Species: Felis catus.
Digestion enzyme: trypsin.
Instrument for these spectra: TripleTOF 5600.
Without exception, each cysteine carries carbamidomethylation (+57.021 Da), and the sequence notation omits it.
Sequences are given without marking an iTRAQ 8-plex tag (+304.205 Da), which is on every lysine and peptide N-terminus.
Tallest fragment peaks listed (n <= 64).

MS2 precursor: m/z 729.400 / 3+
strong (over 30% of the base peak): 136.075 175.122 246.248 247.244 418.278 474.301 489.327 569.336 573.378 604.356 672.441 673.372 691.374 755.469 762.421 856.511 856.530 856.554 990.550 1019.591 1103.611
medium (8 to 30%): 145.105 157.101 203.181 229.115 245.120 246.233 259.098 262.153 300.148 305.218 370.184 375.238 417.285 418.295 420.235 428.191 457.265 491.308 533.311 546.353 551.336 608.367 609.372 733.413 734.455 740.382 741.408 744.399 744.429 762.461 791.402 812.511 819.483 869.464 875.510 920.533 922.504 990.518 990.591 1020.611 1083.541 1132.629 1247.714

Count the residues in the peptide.
Number of residues: 17.

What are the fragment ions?
ion	m/z
y1	175.122
y2	262.153
y3	375.238
y4	474.301
y5	573.378
y6	672.441
y7	819.483
y8	920.533
b1	418.295
b2	489.327
b3	604.356
b5	762.421
b6	875.510
b7	990.550
b8	1103.611
y2-NH3	245.120
y8-CH4SO	856.530
y9-CH4SO	1019.591
b4-H2O	673.372
b5-H2O	744.429
imm(Y)	136.075

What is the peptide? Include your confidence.
#1 LADSAIDLYTM[+15.9949]VVVLSR [almost certain, 99%]

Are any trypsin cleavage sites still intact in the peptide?
No site was missed.